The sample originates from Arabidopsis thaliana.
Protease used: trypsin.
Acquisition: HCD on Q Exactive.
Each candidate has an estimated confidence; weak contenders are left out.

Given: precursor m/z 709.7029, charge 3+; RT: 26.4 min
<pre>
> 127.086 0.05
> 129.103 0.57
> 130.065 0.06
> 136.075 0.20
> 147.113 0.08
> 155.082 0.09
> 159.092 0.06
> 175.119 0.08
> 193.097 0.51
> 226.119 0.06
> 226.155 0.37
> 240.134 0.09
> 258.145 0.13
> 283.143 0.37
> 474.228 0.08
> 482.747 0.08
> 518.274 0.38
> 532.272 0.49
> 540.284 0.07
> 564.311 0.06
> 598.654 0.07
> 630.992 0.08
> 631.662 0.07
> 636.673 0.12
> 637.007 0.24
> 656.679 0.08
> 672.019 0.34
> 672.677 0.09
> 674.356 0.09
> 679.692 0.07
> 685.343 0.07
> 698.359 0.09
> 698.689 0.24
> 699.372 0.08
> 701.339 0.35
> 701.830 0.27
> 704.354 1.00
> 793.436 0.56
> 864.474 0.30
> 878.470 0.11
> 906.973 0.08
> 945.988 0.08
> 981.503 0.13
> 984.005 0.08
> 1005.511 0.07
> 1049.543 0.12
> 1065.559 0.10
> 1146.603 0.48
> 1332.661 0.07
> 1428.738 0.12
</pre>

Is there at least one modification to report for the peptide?
None.

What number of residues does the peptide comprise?
Residues: 22.

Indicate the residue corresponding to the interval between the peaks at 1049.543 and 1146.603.
It works out to 97.060, which fits proline (P) (residue mass 97.053).

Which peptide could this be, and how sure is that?
KEDTPKPGQPGQAPRPAGPGAA
P(correct): 99%
Also possible: none in contention

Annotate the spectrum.
540.28 y(7), 793.44 y(9), 864.47 y(10), 1049.54 y(12), 1146.60 y(13), 1428.74 y(16), 258.15 b(2), 474.23 b(4), 699.37 b(6), 981.50 b(9), 878.47 b(17)++, 906.97 b(18)++, 984.01 b(20)++, 240.13 b(2)-H2O, 482.75 b(9)-NH3++, 226.12 internal PAG, 283.14 internal PGQ

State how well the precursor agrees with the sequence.
Theory gives m/z 709.7029; the error is then 0.0 ppm.